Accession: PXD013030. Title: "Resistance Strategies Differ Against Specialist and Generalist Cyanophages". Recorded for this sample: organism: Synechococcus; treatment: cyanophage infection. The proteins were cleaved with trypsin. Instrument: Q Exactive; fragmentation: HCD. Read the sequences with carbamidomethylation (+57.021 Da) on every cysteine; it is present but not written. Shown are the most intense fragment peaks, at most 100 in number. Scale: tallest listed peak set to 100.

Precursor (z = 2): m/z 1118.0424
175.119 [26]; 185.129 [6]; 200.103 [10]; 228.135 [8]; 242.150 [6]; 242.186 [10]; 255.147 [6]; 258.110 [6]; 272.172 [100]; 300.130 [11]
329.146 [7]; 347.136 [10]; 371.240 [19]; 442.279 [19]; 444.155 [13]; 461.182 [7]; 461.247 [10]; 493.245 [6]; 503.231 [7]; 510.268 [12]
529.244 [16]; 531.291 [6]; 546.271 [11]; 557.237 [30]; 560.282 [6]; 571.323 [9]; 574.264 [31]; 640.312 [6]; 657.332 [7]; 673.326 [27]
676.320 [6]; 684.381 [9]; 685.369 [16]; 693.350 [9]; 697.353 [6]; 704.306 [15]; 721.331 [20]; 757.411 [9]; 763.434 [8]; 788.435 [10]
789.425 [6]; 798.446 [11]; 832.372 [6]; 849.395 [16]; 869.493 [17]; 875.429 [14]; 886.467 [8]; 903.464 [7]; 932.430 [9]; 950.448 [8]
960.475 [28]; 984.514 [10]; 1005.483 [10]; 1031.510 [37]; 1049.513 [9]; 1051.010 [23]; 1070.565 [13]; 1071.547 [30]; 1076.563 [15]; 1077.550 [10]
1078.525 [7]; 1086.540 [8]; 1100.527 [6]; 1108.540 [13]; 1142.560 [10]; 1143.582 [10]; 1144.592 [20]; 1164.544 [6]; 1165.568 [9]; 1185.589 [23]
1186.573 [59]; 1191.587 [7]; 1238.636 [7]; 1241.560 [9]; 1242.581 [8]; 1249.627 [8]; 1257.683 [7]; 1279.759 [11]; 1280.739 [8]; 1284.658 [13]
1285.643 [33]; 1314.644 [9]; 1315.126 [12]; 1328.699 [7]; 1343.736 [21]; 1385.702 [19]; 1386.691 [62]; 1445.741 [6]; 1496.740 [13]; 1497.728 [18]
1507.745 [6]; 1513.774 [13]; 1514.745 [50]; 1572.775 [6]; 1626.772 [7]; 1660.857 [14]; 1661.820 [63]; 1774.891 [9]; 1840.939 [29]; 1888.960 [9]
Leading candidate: AAGM(ox)NLFQTVDSDALNQ(deam)AVPR (85%); AAGM(ox)NLFQTVDSDALN(deam)QAVPR (10%)
These differ only in where the modification sits.
Elemental formula: C94H151N27O34S | Precursor error: +2.9 ppm | Neutral mass: 2234.070 Da
Fragment ions for the first candidate: 175.119 (y1), 272.172 (y2), 371.240 (y3), 442.279 (y4), 571.323 (y5), 685.369 (y6), 798.446 (y7), 869.493 (y8), 984.514 (y9), 1071.547 (y10), 1186.573 (y11), 1285.643 (y12), 1386.691 (y13), 1514.745 (y14), 1661.820 (y15), 1774.891 (y16), 1888.960 (y17), 200.103 (b3), 347.136 (b4), 461.182 (b5), 574.264 (b6), 721.331 (b7), 849.395 (b8), 950.448 (b9), 1049.513 (b10), 1164.544 (b11), 255.147 (y2-NH3), 1496.740 (y14-H2O), 1497.728 (y14-NH3), 444.155 (b5-NH3), 510.268 (b6-CH4SO), 557.237 (b6-NH3), 704.306 (b7-NH3), 832.372 (b8-NH3), 932.430 (b9-H2O), 1031.510 (b10-H2O), 546.271 (a6), 185.129 (AL internal), 228.135 (NL internal)